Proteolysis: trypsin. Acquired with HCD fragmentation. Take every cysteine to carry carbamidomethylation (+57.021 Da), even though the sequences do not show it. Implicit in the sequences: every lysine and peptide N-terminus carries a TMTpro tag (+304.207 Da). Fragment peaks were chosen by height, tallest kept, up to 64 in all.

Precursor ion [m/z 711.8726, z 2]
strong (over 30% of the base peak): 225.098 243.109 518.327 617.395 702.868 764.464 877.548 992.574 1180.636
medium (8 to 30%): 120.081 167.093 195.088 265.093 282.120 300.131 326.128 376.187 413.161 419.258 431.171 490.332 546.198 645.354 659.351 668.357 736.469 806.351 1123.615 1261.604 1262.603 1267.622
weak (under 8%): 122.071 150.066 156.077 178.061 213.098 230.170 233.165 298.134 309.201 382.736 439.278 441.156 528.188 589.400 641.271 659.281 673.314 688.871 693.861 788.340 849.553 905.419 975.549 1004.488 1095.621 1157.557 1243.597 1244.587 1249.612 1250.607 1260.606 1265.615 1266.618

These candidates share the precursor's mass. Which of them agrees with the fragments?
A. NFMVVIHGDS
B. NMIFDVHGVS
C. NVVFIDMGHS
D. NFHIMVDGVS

(C)

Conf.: 99%
Matched peaks:
120.081,F immonium
167.093,int GH-CO
195.088,int GH
225.098,y2-H2O
243.109,y2
282.120,y3-H2O
300.131,y3
326.128,int MGH
376.187,int FID
413.161,y4-H2O
419.258,b1
431.171,y4
441.156,int DMGH
490.332,a2
518.327,b2
528.188,y5-H2O
546.198,y5
589.400,a3
617.395,b3
641.271,y6-H2O
659.281,y6
659.351,b9^2+
702.868,parent-H2O^2+
736.469,a4
764.464,b4
788.340,y7-H2O
806.351,y7
849.553,a5
877.548,b5
905.419,y8
975.549,b6-NH3
992.574,b6
1004.488,y9
1095.621,a7
1123.615,b7
1180.636,b8